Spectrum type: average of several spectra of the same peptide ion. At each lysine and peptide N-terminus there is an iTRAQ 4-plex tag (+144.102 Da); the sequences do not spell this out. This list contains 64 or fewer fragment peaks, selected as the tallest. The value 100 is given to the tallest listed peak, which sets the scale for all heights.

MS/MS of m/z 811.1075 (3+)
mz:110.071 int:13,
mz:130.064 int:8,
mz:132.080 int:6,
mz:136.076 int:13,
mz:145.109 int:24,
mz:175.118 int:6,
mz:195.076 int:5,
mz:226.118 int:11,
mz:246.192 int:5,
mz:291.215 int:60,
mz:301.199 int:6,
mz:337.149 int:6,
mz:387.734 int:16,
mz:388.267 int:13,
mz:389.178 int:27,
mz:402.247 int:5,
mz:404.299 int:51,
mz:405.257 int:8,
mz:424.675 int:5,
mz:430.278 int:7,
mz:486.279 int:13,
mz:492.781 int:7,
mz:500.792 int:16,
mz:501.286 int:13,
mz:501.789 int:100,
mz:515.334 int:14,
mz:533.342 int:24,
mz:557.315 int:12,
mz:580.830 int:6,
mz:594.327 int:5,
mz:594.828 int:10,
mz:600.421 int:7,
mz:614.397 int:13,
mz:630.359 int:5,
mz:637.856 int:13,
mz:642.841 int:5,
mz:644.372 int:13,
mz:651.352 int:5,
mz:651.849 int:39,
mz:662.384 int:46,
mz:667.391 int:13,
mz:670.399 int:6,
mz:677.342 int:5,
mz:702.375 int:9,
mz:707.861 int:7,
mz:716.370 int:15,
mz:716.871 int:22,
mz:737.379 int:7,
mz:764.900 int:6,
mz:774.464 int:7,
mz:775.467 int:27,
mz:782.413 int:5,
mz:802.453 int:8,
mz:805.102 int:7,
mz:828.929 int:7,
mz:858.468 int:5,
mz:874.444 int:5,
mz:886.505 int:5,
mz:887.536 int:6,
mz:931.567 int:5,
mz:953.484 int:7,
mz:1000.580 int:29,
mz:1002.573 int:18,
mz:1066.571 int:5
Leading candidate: EDIKIDWNEPQIEELK
Chance of being right: 99%
Mods: only the fixed ones | Formula: C101[13C]9H175N24[15N]3O34 | Theoretical neutral mass: 2430.3008 Da | Source protein: Flap endonuclease 1 (FEN1, Q7K734)
Peak assignments:
* 145.109 = cleaved tag
* 226.118 = internal PQ
* 291.215 = y1
* 387.734 = b4^2
* 389.178 = b2
* 404.299 = y2
* 492.781 = b6-H2O^2
* 500.792 = y7^2
* 501.286 = y7^2 13C
* 501.789 = b6^2
* 515.334 = y3-H2O
* 533.342 = y3
* 594.828 = b7^2
* 614.397 = internal DIKI
* 642.841 = b8-H2O^2
* 644.372 = y4-H2O
* 651.849 = b8^2
* 662.384 = y4
* 707.861 = b9-NH3^2
* 716.370 = b9^2
* 716.871 = b9^2 13C
* 764.900 = b10^2
* 774.464 = b4
* 775.467 = y5
* 805.102 = precursor-H2O^3
* 828.929 = b11^2
* 886.505 = y6-NH3
* 887.536 = b5
* 1000.580 = y7
* 1002.573 = b6

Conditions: Species: Plasmodium falciparum. Fragmentation: HCD.